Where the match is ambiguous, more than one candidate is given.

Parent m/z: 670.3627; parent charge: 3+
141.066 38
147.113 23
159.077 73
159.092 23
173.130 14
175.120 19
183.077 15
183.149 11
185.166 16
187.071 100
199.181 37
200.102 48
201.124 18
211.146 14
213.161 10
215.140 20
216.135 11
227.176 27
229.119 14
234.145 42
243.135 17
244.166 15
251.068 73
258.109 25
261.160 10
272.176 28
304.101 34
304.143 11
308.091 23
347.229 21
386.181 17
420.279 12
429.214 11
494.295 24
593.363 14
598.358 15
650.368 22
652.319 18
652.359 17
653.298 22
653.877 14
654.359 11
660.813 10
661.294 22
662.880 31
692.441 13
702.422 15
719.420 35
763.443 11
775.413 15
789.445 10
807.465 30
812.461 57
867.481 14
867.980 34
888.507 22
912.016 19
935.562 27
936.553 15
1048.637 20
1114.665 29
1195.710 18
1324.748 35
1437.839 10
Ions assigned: 147.113 y1+ +K | 234.145 y2+ +S | 347.229 y3+ +L | 494.295 y4+ +F | 593.363 y5+ +V | 692.441 y6+ +V | 807.465 y7+ +D | 935.562 y8+ +K | 1048.637 y9+ +L | 1195.710 y10+ +F | 598.358 y10++ | 1324.748 y11+ +E | 662.880 y11++ | 1437.839 y12+ +I | 719.420 y12++ | 812.461 y13++ +W | 912.016 y15++ +AQ | 187.071 b2+ +GE | 258.109 b3+ +A | 216.135 y2-H2O+ | 789.445 y7-H2O+ | 653.877 y11-H2O++ | 654.359 y11-NH3++ | 867.481 y14-H2O++ | 867.980 y14-NH3++ | 159.077 a2+ | 173.130 internal LS-CO | 200.102 internal AQ | 201.124 internal LS | 215.140 internal IE-CO | 243.135 internal IE | 261.160 internal FL | 386.181 internal AQW | 429.214 internal WIE | 159.092 W immonium
Peptide call: GEAQWIEFLKDVVFLSK
Posterior probability: 99%
Runners-up: none in contention
Calculated mass: 2008.0670 Da
Precursor error: -0.3 ppm
Backbone bonds with an ion: 15 of 16
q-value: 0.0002
Precursor neutral mass: 2008.066 Da
Residues the ladder does not order: G1-E2

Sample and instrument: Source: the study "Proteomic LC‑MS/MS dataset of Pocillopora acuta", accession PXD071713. The sample analysed here came from Pocillopora acuta. Conditions of this sample: material: whole larvae (pool of 10); time: stage 4 settler. Proteins were subjected to digestion with trypsin. Fragmentation was carried out by HCD, with Q Exactive HF as the instrument.